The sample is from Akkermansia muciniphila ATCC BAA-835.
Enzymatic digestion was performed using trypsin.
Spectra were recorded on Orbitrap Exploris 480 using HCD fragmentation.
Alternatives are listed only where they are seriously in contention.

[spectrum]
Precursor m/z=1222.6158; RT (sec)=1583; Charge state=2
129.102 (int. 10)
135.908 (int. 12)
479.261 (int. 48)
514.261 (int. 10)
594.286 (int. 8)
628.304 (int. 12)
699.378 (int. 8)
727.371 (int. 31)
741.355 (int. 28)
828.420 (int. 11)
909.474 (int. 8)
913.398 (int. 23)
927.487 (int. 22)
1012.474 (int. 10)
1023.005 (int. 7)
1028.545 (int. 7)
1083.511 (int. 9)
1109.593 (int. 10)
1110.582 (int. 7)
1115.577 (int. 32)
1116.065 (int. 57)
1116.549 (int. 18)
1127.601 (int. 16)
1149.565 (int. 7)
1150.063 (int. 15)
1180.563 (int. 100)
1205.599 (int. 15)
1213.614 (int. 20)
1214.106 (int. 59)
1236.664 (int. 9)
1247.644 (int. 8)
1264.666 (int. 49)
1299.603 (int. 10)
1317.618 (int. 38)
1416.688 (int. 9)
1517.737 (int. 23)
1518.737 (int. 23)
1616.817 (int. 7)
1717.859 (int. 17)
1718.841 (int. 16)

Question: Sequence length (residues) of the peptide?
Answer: Number of residues: 23.

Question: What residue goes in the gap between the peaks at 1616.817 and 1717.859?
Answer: Gap 101.042: threonine (T), residue mass 101.048.

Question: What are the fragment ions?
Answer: 129.10 [y1-H2O], 479.26 [y4], 514.26 [b5], 594.29 [y5], 628.30 [b6], 699.38 [a7], 727.37 [b7], 741.36 [y6], 828.42 [b8], 909.47 [b9-H2O], 913.40 [y8], 927.49 [b9], 1012.47 [y9], 1023.01 [y19^2+], 1028.55 [b10], 1083.51 [y10], 1109.59 [b11-H2O], 1110.58 [b11-NH3], 1115.58 [y21^2+], 1127.60 [b11], 1149.57 [b22^2+], 1150.06 [b22^2+ 13C], 1180.56 [y11], 1213.61 [p-H2O^2+], 1214.11 [p-NH3^2+], 1236.66 [a12], 1247.64 [b12-NH3], 1264.67 [b12], 1299.60 [y12-H2O], 1317.62 [y12], 1416.69 [y13], 1517.74 [y14], 1518.74 [y14 13C], 1616.82 [y15], 1717.86 [y16]

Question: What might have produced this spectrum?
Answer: VDGKNNVTVTVHPAVGDFDGFQK
Chance of being right: 99%